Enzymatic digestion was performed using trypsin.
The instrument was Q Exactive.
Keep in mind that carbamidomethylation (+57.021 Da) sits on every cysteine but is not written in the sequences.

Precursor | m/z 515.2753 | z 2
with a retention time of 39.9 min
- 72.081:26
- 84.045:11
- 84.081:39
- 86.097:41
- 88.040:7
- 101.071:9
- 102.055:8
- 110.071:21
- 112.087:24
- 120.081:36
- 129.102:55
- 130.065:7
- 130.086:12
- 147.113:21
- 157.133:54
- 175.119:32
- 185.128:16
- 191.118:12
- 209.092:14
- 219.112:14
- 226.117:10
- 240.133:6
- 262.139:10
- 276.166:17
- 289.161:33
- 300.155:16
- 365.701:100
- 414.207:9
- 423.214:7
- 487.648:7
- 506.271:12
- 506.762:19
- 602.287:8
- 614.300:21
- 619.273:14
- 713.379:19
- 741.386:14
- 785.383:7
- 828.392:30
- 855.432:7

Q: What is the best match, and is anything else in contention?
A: AIDVGRENR
Match confidence: almost certain, 99%

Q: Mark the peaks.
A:
175.119 → y1
289.161 → y2
365.701 → y6^2
423.214 → y7^2
185.128 → b2
300.155 → b3
741.386 → b7
855.432 → b8
614.300 → y5-NH3
828.392 → y7-NH3
414.207 → y7-H2O^2
157.133 → a2
506.271 → parent-H2O^2
506.762 → parent-NH3^2
72.081 → immonium V
84.045 → immonium E-H2O
86.097 → immonium L/I
88.040 → immonium D
102.055 → immonium E
112.087 → immonium R-NH3

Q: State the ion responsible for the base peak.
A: The signal at m/z 365.701 is annotated y6^2: the last 6 residues (VGRENR), charge 2+.

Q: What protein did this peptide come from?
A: Stress-induced-phosphoprotein 1 (EGK_06072, A0A8J8XQF6, Macaca mulatta), residues 332 to 340 (shared; other genes: 1).

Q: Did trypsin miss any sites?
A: Total missed: 1 (after R6).